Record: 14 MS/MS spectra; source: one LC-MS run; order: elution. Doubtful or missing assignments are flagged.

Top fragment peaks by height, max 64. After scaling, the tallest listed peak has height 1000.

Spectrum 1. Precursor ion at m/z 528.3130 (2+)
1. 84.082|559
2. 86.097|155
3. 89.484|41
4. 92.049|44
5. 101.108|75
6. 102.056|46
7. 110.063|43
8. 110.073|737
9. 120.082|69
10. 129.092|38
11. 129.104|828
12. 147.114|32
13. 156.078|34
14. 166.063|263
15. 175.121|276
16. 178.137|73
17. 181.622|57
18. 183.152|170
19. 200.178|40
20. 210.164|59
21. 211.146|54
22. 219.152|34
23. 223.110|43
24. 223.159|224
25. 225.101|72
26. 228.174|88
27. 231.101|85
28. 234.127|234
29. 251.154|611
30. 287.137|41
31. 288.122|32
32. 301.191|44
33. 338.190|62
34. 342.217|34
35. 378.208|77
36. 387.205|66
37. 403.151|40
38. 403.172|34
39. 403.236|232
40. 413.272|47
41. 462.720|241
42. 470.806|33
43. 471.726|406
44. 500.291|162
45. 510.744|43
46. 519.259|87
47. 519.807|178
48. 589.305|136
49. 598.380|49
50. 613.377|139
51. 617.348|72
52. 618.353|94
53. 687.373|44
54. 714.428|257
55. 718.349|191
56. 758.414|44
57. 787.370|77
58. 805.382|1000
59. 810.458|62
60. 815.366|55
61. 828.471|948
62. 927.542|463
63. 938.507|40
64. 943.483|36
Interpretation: KVNTLIRPD, probability 99%
Modified residues: none
Precursor neutral mass: 1054.611 Da
Specificity: one end was not made by the enzyme
Ion assignments: 231.101 y2, 387.205 y3, 500.291 y4, 613.377 y5, 714.428 y6, 828.471 y7, 927.542 y8, 228.174 b2, 342.217 b3, 413.272 b7++, 810.458 y7-H2O, 210.164 b2-H2O, 211.146 b2-NH3, 101.108 a1, 200.178 a2, 519.807 precursor-NH3++, 84.082 immonium K-NH3, 86.097 immonium L/I

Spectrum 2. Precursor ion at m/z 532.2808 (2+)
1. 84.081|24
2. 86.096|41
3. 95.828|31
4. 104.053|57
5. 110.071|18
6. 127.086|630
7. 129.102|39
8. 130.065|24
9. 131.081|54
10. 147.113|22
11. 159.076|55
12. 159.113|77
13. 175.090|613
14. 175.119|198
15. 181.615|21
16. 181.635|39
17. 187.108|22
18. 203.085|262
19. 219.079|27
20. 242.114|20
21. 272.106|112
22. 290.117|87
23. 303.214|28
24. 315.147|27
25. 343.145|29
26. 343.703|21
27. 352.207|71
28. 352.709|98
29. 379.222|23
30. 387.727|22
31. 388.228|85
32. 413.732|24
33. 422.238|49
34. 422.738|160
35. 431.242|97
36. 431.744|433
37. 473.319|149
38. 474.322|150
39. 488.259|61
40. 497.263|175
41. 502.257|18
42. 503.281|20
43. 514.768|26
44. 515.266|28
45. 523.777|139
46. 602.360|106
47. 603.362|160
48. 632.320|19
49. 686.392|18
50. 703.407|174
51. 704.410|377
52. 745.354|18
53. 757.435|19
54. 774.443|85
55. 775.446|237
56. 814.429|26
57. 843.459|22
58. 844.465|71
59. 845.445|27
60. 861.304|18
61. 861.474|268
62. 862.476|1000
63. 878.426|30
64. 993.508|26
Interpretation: AMSATEGLKR, probability 99%
Modified residues: none
From protein: ATP synthase subunit beta, chloroplastic (atpB, P19366)
Organism: Arabidopsis thaliana
Precursor neutral mass: 1062.547 Da
Specificity: one end was not made by the enzyme
Ion assignments: 175.119 y1, 303.214 y2, 473.319 y4, 602.360 y5, 703.407 y6, 352.207 y6++, 774.443 y7, 387.727 y7++, 861.474 y8, 431.242 y8++, 203.085 b2, 290.117 b3, 843.459 y8-H2O, 422.238 y8-H2O++, 272.106 b3-H2O, 343.145 b4-H2O, 175.090 a2, 131.081 internal-SA-CO, 159.076 internal-SA, 219.079 internal-MS, 84.081 immonium K-NH3, 86.096 immonium L/I, 104.053 immonium M

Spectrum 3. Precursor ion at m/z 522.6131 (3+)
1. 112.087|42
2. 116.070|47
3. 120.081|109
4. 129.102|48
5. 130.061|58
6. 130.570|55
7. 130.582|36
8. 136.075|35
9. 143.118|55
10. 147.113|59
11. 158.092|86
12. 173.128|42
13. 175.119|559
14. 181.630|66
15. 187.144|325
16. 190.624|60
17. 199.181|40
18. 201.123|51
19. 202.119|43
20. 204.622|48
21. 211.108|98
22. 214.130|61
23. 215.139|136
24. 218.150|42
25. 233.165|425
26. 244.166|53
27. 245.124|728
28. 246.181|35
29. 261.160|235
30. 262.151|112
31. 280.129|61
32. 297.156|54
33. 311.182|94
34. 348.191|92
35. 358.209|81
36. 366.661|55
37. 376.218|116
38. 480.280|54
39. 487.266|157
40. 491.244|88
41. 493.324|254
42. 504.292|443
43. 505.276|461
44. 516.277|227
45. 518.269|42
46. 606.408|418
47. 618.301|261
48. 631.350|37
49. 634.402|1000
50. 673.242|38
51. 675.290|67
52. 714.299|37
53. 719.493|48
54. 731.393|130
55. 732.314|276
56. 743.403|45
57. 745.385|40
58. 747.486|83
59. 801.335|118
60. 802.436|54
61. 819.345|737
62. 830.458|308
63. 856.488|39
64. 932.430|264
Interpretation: RGPPLIISGSD[-18.0106]DGTAK, probability 50%; RGPPLIISGS[-18.0106]DDGTAK, probability 35%
These differ only in where the modification sits.
Precursor neutral mass: 1564.817 Da
Ion assignments (first sequence): 147.113 y1, 218.150 y2, 376.218 y4, 491.244 y5, 675.290 y7, 732.314 y8, 366.661 y8++, 819.345 y9, 932.430 y10, 214.130 b2, 311.182 b3, 204.622 b4++, 261.160 b5++, 634.402 b6, 747.486 b7, 129.102 y1-H2O, 201.123 y2-NH3, 358.209 y4-H2O, 714.299 y8-H2O, 801.335 y9-H2O, 504.292 b5-NH3, 606.408 a6, 719.493 a7, 112.087 immonium R-NH3

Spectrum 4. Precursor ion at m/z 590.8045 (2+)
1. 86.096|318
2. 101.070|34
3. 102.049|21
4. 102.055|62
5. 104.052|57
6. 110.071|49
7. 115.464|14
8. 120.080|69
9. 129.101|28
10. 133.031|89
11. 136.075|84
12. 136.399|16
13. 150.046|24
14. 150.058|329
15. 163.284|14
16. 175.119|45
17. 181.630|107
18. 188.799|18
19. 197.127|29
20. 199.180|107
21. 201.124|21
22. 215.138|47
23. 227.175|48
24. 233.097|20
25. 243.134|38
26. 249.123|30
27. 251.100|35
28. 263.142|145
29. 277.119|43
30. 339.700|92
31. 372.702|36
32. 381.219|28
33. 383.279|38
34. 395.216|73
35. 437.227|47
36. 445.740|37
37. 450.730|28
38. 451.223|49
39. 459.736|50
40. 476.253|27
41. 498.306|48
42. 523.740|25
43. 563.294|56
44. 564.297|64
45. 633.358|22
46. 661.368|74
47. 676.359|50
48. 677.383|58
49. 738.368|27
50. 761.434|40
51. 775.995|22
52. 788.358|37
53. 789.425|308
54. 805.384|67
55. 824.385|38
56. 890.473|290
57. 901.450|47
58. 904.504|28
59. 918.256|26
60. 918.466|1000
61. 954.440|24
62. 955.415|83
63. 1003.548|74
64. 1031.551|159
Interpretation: LLRDYQELM, probability 99%
Modified residues: none
Precursor neutral mass: 1179.594 Da
Specificity: one end was not made by the enzyme
Ion assignments: 150.058 y1, 263.142 y2, 954.440 y7, 227.175 b2, 383.279 b3, 498.306 b4, 661.368 b5, 789.425 b6, 395.216 b6++, 918.466 b7, 459.736 b7++, 1031.551 b8, 901.450 b7-NH3, 450.730 b7-H2O++, 451.223 b7-NH3++, 199.180 a2, 761.434 a6, 890.473 a7, 215.138 internal-EL-CO, 243.134 internal-EL, 86.096 immonium L/I, 101.070 immonium Q, 102.055 immonium E, 104.052 immonium M, 136.075 immonium Y

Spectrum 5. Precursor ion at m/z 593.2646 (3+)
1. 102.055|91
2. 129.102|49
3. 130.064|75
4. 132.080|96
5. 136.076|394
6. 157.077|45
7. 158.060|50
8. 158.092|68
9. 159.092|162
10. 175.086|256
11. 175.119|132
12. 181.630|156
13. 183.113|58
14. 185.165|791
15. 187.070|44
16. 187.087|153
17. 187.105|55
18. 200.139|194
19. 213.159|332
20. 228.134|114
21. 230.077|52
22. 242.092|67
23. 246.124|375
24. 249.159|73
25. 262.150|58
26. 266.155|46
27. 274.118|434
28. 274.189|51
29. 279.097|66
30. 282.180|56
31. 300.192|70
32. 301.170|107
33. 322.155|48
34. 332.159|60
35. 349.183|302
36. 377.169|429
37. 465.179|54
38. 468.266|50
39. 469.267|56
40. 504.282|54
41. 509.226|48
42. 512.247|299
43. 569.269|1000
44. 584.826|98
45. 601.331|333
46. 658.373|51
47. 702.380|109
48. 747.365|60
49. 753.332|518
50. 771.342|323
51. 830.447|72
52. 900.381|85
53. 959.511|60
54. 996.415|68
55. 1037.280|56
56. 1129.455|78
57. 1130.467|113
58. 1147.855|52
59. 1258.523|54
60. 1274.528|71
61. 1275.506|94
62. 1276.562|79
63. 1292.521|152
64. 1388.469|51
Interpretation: LVSWYDNEW[+15.9949]GYSSR, probability 90%
Modified residues: oxidation on W9
Precursor neutral mass: 1776.772 Da
Ion assignments: 175.119 y1, 262.150 y2, 349.183 y3, 512.247 y4, 569.269 y5, 771.342 y6, 900.381 y7, 1129.455 y9, 1292.521 y10, 213.159 b2, 300.192 b3, 158.092 y1-NH3, 332.159 y3-NH3, 753.332 y6-H2O, 377.169 y6-H2O++, 996.415 y8-H2O, 282.180 b3-H2O, 468.266 b4-H2O, 185.165 a2, 230.077 internal-DN, 246.124 internal-SW-CO, 274.118 internal-SW, 279.097 internal-YD, 465.179 internal-WYD, 102.055 immonium E, 136.076 immonium Y, 159.092 immonium W

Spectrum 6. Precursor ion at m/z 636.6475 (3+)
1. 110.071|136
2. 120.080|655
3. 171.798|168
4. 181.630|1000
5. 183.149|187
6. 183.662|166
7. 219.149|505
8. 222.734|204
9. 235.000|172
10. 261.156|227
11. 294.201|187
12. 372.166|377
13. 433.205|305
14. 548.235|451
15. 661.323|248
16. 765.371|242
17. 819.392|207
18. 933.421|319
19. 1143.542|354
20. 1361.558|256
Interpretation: FVYAHFPINASIDGN[+0.9840]NK, probability 85%; FVYAHFPINASIDGNN[+0.9840]K, probability 5%
These differ only in where the modification sits.
Modified residues: deamidation on N15
Precursor neutral mass: 1906.921 Da
Ion assignments (first sequence): 261.156 y2, 433.205 y4, 548.235 y5, 661.323 y6, 819.392 y8, 933.421 y9, 1143.542 y11, 765.371 b6, 219.149 a2, 372.166 internal-YAH, 110.071 immonium H, 120.080 immonium F

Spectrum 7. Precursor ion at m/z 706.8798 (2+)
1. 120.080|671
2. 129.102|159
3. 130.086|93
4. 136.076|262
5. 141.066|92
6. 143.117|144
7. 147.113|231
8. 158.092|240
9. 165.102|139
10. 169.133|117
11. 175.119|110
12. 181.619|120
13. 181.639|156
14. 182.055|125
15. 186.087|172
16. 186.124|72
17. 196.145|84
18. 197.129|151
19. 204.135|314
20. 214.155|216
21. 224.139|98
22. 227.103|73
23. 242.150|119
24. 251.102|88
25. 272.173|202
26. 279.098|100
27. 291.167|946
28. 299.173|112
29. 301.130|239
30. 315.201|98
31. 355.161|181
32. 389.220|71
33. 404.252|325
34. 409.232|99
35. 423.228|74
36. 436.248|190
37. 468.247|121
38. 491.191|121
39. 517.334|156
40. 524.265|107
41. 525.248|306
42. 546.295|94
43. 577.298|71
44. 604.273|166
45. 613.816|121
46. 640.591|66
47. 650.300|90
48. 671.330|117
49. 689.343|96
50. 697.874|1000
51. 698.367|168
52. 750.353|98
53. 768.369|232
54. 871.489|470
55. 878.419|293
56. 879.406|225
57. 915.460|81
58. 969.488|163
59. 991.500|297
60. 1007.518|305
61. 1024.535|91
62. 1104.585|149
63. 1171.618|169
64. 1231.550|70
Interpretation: QLFH[+15.9949]PEQLISGK, probability 75%
Precursor neutral mass: 1411.745 Da
Ion assignments: 147.113 y1, 204.135 y2, 291.167 y3, 404.252 y4, 517.334 y5, 871.489 y8, 436.248 y8++, 1024.535 y9, 1171.618 y10, 242.150 b2, 389.220 b3, 768.369 b6, 129.102 y1-H2O, 130.086 y1-NH3, 186.124 y2-H2O, 1007.518 y9-NH3, 577.298 y10-H2O++, 224.139 b2-H2O, 524.265 b4-H2O, 525.248 b4-NH3, 750.353 b6-H2O, 878.419 b7-H2O, 879.406 b7-NH3, 991.500 b8-H2O, 1104.585 b9-H2O, 214.155 a2, 697.874 precursor-H2O++, 698.367 precursor-NH3++, 227.103 internal-PE, 301.130 internal-FH[+15.9949], 355.161 internal-PEQ, 468.247 internal-PEQL, 120.080 immonium F

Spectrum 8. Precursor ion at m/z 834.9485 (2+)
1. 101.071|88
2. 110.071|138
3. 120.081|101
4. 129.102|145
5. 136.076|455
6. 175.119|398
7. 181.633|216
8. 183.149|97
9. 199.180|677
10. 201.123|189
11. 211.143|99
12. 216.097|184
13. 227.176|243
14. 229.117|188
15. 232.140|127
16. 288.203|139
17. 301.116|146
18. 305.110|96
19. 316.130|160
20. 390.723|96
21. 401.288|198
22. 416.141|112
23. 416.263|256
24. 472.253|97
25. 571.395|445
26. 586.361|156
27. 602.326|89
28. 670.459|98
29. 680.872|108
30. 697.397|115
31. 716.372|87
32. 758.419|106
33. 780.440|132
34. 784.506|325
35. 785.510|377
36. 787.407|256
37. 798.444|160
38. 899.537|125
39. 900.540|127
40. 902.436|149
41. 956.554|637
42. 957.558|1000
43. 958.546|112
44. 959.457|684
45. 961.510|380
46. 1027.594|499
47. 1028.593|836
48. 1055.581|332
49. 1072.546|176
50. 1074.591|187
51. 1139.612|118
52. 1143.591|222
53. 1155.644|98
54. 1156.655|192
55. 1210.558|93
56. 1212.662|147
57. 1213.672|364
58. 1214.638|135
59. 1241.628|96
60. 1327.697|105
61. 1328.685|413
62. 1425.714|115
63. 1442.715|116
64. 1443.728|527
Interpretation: ILDN[+0.9840]GQAGDNVGLLLR, probability 98%
Modified residues: deamidation on N4
Precursor neutral mass: 1667.882 Da
Ion assignments: 175.119 y1, 288.203 y2, 401.288 y3, 571.395 y5, 670.459 y6, 784.506 y7, 899.537 y8, 956.554 y9, 1027.594 y10, 1155.644 y11, 1212.662 y12, 1327.697 y13, 1442.715 y14, 227.176 b2, 1425.714 y14-NH3, 199.180 a2, 301.116 internal-N[+0.9840]GQ, 416.141 internal-DN[+0.9840]GQ, 101.071 immonium Q, 900.540 y8 M+1

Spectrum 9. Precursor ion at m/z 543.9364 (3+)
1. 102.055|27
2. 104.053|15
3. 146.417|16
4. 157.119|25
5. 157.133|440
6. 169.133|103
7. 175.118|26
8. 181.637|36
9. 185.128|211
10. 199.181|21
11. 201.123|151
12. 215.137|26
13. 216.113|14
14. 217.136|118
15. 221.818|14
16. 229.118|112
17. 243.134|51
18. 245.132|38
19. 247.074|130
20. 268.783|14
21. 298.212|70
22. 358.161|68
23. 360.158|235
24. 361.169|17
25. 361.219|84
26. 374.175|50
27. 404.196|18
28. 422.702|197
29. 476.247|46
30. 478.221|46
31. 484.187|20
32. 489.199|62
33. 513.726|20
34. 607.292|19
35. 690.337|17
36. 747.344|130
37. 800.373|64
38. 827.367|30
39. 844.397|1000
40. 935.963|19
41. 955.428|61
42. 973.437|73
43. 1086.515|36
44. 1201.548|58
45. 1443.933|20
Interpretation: AILMDLEPGT[-18.0106]MDSVR, probability 85%
Modified residues: dehydration on T10
From protein: Tubulin beta-6 chain (TUBB6, P29514)
Organism: Arabidopsis thaliana
Precursor neutral mass: 1628.787 Da
Ion assignments: 175.118 y1, 361.219 y3, 476.247 y4, 607.292 y5, 747.344 y7, 374.175 y7++, 844.397 y8, 422.702 y8++, 973.437 y9, 1086.515 y10, 1201.548 y11, 185.128 b2, 298.212 b3, 827.367 y8-NH3, 955.428 y9-H2O, 478.221 y9-H2O++, 157.133 a2, 201.123 internal-DL-CO, 215.137 internal-LE-CO, 217.136 internal-LM-CO, 229.118 internal-DL, 243.134 internal-LE, 245.132 internal-LM, 247.074 internal-MD, 358.161 internal-DLE, 360.158 internal-LMD, 484.187 internal-PGT[-18.0106]MD, 489.199 internal-MDLE, 102.055 immonium E, 104.053 immonium M

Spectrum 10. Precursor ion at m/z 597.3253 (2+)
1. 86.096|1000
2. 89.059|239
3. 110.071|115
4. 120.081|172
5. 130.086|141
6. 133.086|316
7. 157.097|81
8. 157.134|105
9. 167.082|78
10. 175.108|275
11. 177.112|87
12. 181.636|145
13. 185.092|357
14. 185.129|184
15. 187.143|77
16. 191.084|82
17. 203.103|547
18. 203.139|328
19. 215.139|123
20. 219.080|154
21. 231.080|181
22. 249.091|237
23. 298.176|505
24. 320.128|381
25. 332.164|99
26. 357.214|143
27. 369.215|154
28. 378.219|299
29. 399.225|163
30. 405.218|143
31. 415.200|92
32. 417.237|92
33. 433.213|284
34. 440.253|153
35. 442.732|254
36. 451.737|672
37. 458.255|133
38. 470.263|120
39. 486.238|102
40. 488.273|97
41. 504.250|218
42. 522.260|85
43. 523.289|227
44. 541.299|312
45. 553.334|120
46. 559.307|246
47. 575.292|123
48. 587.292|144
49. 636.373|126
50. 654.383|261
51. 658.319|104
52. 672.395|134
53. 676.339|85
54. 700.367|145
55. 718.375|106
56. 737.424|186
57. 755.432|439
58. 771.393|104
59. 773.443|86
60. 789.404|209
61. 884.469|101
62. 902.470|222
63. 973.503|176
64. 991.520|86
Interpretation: TTLTAALTM[+15.9949]ALA, probability 99%
Modified residues: oxidation on M9
Precursor neutral mass: 1192.636 Da
Specificity: one end was not made by the enzyme
Ion assignments: 203.139 y2, 522.260 y5, 203.103 b2, 417.237 b4, 488.273 b5, 559.307 b6, 672.395 b7, 773.443 b8, 991.520 b10, 185.129 y2-H2O, 357.214 y4-CH4SO, 504.250 y5-H2O, 185.092 b2-H2O, 298.176 b3-H2O, 399.225 b4-H2O, 470.263 b5-H2O, 541.299 b6-H2O, 654.383 b7-H2O, 755.432 b8-H2O, 902.470 b9-H2O, 973.503 b10-H2O, 175.108 a2, 187.143 internal-TL-CO, 191.084 internal-M[+15.9949]A-CO, 215.139 internal-TL, 219.080 internal-M[+15.9949]A, 231.080 internal-TM[+15.9949]-H2O, 249.091 internal-TM[+15.9949], 320.128 internal-TM[+15.9949]A, 332.164 internal-M[+15.9949]AL, 433.213 internal-ALTM[+15.9949], 86.096 immonium L/I

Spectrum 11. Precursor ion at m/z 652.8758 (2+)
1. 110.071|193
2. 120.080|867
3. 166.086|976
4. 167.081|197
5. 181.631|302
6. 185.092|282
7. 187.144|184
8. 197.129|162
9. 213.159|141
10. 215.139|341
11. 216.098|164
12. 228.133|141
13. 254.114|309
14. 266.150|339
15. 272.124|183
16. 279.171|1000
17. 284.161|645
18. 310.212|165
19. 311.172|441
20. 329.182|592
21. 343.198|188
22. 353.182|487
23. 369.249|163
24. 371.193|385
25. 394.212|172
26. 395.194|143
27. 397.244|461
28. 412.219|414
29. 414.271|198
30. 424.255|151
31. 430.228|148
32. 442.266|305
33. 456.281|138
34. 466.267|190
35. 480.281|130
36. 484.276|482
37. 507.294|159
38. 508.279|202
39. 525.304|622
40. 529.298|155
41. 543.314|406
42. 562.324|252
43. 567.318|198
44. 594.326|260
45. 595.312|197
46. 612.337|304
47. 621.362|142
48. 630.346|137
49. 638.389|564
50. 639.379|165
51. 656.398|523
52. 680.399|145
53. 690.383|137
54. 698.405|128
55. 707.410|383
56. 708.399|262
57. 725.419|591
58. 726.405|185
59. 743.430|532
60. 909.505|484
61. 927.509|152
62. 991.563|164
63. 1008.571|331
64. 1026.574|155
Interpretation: ITNLTLSPSVIF, probability 99%
Modified residues: none
From protein: Photosystem II CP43 reaction center protein (psbC, P56778)
Organism: Arabidopsis thaliana
Precursor neutral mass: 1303.737 Da
Specificity: one end was not made by the enzyme
Ion assignments: 166.086 y1, 279.171 y2, 562.324 y5, 215.139 b2, 329.182 b3, 442.266 b4, 543.314 b5, 656.398 b6, 743.430 b7, 927.509 b9, 1026.574 b10, 197.129 b2-H2O, 311.172 b3-H2O, 424.255 b4-H2O, 525.304 b5-H2O, 638.389 b6-H2O, 725.419 b7-H2O, 726.405 b7-NH3, 909.505 b9-H2O, 1008.571 b10-H2O, 187.144 a2, 414.271 a4, 167.081 internal-SP-H2O, 185.092 internal-SP, 213.159 internal-VI, 216.098 internal-TN, 228.133 internal-NL, 254.114 internal-SPS-H2O, 266.150 internal-PSV-H2O, 272.124 internal-SPS, 284.161 internal-PSV, 371.193 internal-SPSV, 397.244 internal-PSVI, 430.228 internal-TNLT, 120.080 immonium F

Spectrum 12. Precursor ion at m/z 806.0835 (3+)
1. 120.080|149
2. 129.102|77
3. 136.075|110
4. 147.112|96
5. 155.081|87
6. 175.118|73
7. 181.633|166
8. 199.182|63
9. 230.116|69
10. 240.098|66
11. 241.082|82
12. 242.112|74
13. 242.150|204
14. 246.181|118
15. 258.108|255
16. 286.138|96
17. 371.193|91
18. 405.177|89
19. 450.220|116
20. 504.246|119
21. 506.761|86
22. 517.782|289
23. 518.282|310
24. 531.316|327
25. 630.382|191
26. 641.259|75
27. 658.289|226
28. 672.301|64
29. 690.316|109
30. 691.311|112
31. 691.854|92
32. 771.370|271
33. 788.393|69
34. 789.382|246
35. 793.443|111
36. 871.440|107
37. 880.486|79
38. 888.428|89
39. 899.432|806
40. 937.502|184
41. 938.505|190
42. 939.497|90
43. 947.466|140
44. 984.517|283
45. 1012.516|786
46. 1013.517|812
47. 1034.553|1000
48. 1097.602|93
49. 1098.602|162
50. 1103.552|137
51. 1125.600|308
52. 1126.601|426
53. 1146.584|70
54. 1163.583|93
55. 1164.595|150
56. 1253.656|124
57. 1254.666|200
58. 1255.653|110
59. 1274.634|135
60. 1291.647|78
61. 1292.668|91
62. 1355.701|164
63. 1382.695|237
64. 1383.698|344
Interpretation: no confident match
Precursor neutral mass: 2415.229 Da

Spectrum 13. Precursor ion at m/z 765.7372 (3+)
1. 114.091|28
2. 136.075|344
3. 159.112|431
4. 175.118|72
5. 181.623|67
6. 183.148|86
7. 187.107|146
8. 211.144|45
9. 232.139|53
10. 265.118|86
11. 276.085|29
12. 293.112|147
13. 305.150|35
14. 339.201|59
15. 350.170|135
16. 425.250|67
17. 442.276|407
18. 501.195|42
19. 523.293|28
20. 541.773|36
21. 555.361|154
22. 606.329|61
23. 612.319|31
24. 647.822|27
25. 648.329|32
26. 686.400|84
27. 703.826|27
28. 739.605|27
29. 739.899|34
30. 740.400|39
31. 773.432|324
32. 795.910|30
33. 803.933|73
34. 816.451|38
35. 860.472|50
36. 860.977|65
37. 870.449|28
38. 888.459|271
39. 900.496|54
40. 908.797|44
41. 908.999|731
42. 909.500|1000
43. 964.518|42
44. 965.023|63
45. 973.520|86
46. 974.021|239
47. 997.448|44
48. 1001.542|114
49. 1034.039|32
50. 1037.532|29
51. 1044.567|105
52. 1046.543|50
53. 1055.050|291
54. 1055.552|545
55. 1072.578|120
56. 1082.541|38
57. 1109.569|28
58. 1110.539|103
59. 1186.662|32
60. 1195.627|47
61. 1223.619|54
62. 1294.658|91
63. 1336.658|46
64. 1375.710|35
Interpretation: no confident match
Precursor neutral mass: 2294.190 Da

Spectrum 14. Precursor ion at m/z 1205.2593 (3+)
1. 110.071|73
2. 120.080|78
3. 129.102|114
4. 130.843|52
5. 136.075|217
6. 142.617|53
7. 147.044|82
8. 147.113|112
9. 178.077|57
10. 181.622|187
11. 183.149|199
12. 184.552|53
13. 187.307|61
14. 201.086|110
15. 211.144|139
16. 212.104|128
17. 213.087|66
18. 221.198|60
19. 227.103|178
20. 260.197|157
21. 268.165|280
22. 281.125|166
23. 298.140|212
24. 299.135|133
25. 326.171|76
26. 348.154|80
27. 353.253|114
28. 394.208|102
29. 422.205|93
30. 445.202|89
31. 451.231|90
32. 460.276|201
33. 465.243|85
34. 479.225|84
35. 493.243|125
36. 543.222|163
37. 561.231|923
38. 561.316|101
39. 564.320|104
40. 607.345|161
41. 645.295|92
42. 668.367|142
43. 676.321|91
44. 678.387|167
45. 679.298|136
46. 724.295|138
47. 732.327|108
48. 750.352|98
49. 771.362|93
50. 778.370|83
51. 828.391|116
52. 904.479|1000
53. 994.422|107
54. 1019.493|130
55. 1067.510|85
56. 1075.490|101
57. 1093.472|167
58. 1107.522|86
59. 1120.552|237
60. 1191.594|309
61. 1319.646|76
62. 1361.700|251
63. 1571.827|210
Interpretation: VAGN[-17.0265]GPLGEAEDLLYPGGSFDPLGLATDPEAFAELK, probability 35%
Precursor neutral mass: 3612.756 Da
Ion assignments: 147.113 y1, 260.197 y2, 460.276 y4, 607.345 y5, 678.387 y6, 904.479 y8, 1019.493 y9, 1120.552 y10, 1191.594 y11, 1361.700 y13, 1571.827 y15, 479.225 b6, 778.370 b9, 1093.472 b12, 1319.646 b14, 129.102 y1-H2O, 451.231 a6, 212.104 internal-PGG, 268.165 internal-GPL, 298.140 internal-PEA, 299.135 internal-PGGS, 326.171 internal-DPL, 348.154 internal-EAF, 561.231 internal-PGGSFD, 120.080 immonium F, 136.075 immonium Y

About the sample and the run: Organism: Arabidopsis thaliana. Immunoprecipitation of tagged DCS proteins, on-bead Lys-C/trypsin digestion, StageTip cleanup; Easy-nLC 1200 with a 35 cm C18 column, 75 min gradient; Orbitrap Eclipse DDA with HCD fragmentation and ion-trap MS2. Sample details: genotype: DCS3 overexpression (HA tag); treatment: immunoprecipitation bait DCS3 (HA tag). Proteins were digested with trypsin. Ions fragmented via HCD.